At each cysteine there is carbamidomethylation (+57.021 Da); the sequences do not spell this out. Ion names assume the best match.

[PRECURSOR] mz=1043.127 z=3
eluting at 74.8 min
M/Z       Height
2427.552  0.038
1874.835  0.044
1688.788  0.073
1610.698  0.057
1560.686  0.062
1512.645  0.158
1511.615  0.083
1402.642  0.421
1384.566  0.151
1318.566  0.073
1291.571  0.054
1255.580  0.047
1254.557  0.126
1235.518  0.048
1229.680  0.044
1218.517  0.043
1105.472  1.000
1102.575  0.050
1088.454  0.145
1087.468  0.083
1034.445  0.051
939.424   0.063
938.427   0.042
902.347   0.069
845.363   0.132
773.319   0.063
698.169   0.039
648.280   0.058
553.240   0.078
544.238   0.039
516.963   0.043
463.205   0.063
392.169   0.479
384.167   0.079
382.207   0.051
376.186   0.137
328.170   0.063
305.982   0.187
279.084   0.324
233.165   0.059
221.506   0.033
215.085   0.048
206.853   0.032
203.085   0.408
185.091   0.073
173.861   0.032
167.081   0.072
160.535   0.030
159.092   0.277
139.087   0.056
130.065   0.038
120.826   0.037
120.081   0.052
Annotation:
y9: 1105.472
b3: 392.169
y12: 1402.642
b2: 279.084
imm W: 159.092
y9-17: 1088.454
y7: 845.363
y9-18: 1087.468
y9(2+): 553.240
int PS: 185.091
y16: 1688.788
int PS-18: 167.081
b4: 463.205
b3-64: 328.170
y14: 1560.686
b6: 648.280
b12-18: 1235.518
b2-64: 215.085
y17: 1874.835
y9-18(2+): 544.238
Candidates: {"M[Oxidation]MIANATGCSSIWGASAPSIPYTCNHEGK": "70%", "MM[Oxidation]IANATGCSSIWGASAPSIPYTCNHEGK": "20%"}
The fragments leave the site open.
Species: Clostridioides difficile | Observed mass: 3126.359 Da

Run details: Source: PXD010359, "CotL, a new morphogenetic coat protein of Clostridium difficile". The sample was prepared from Clostridioides difficile 630. The peptides come from proteins digested with trypsin. Spectra were recorded on Q Exactive HF using HCD fragmentation.